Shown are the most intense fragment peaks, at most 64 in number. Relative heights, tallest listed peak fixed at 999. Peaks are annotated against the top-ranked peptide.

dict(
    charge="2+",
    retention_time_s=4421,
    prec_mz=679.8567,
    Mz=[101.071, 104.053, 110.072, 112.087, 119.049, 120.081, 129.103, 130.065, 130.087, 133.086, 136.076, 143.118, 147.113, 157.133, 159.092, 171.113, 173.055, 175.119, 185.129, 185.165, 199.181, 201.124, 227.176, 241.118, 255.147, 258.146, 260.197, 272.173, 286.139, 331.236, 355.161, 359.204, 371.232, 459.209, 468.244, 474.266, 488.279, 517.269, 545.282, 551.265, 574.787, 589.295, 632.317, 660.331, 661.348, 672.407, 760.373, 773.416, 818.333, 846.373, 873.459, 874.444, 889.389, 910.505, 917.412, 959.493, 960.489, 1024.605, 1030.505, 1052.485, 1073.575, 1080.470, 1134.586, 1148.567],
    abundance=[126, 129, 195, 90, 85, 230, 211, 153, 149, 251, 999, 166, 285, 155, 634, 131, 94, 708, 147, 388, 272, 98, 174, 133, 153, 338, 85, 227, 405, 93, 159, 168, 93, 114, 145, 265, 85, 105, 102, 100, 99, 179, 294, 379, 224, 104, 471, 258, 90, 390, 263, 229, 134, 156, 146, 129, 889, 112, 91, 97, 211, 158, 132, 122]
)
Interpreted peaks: y1 (175.119); y2 (272.173); y3 (359.204); y4 (545.282); y5 (632.317); y6 (760.373); y7 (873.459); y8 (960.489); y9 (1073.575); b2 (173.055); b3 (286.139); y2-NH3 (255.147); b5-H2O (468.244); a3 (258.146); internal GLLS (371.232); Imm-Q (101.071); Imm-R-NH3 (112.087); Imm-W (159.092)
Candidates, best first:
  N(deam)GLLSIQSWSPR [0.98]
Mods: deamidation on N1 | Monoisotopic mass: 1357.6990 Da | Error: -0.1 ppm | Explained intensity: 39% | Backbone bonds with an ion: 10 of 11

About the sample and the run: Cleaved with trypsin. MS/MS on Q Exactive HF, fragmentation by HCD.